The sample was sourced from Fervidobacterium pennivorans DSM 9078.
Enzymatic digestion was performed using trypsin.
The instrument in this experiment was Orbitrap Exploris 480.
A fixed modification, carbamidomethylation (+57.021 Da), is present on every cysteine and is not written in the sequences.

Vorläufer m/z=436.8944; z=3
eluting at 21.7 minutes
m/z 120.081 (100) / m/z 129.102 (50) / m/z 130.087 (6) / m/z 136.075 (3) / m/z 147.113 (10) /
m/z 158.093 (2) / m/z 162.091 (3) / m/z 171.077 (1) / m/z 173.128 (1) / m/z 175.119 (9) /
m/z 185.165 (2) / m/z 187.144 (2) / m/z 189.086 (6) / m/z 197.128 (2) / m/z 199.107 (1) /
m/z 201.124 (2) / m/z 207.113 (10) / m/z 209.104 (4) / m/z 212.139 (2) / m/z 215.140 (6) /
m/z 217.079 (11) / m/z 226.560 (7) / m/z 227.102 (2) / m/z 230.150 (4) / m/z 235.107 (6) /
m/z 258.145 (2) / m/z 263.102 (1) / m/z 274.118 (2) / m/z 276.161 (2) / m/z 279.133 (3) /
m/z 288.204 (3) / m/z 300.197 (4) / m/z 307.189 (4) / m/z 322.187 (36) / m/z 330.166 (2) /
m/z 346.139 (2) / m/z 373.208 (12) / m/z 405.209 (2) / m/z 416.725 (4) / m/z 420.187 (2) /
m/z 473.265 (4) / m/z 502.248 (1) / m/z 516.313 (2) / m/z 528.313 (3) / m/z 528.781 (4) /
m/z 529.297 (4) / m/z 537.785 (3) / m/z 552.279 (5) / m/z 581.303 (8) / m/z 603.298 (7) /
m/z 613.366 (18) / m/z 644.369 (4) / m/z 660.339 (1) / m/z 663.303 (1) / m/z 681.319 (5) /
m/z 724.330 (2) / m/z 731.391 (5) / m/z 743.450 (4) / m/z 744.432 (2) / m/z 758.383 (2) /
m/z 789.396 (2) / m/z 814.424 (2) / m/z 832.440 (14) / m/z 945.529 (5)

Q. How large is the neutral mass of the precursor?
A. Mass (neutral) 1307.661 Da, computed as (m/z − 1.00728) × 3.

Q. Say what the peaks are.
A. 147.113 [y1 +K], 373.208 [y3 +PE], 502.248 [y4 +E], 603.298 [y5 +T], 731.391 [y6 +K], 832.440 [y7 +T], 416.725 [y7(2+)], 945.529 [y8 +I], 473.265 [y8(2+)], 537.785 [y9(2+) +E], 581.303 [y10(2+) +S], 235.107 [b2 +FS], 129.102 [y1-H2O], 130.087 [y1-NH3], 258.145 [y2-H2O], 814.424 [y7-H2O], 528.781 [y9-H2O(2+)], 346.139 [b3-H2O], 207.113 [a2], 187.144 [int(IT-CO)], 197.128 [int(IT-H2O)], 199.107 [int(EP-CO)], 212.139 [int(TK-H2O)], 215.140 [int(IT)], 227.102 [int(EP)], 230.150 [int(TK)], 330.166 [int(SEI)], 120.081 [imm(F)]

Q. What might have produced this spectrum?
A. FSEITKTEPEK
Confidence: 99%
Lower-ranked matches: n/a

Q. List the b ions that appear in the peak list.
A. b2.

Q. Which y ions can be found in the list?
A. y1, y3, y4, y5, y6, y7, y8, y9 and y10.